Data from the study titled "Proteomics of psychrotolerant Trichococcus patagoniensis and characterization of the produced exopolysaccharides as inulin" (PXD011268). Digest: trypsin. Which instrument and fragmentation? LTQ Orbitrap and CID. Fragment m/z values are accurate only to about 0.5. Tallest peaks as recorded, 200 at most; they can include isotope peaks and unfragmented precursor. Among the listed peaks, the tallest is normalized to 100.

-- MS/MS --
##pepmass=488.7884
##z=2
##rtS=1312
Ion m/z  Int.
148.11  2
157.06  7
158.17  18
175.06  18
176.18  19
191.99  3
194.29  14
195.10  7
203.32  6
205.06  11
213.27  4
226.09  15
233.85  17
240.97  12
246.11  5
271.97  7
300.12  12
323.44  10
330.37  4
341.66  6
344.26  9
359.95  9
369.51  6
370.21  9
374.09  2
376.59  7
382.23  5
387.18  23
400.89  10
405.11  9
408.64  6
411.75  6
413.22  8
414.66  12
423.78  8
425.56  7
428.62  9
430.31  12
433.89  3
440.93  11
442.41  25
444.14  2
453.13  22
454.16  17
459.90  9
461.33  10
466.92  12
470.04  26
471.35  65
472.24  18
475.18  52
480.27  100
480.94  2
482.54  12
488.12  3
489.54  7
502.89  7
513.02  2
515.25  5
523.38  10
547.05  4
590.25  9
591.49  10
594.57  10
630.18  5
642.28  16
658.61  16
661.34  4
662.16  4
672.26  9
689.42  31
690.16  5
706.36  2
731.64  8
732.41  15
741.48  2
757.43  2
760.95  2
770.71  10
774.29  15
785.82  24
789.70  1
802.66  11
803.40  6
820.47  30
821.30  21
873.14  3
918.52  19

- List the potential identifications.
  RNTFAVLR (95%)

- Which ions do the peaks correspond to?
  157.06: y1-H2O
158.17: y1-NH3
175.06: y1
344.26: a3
370.21: y3-NH3
387.18: y3
590.25: b5
661.34: a6
672.26: b6-NH3
689.42: b6
706.36: y6
803.40: y7-NH3
820.47: y7

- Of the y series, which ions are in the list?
  y1, y3, y6 and y7.

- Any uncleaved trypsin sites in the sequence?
  Yes; the enzyme missed 1, after R1.

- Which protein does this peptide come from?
  N-acetylmuramoyl-L-alanine amidase (C8U37_102149, A0A2T5IQF5), residues 769 to 776.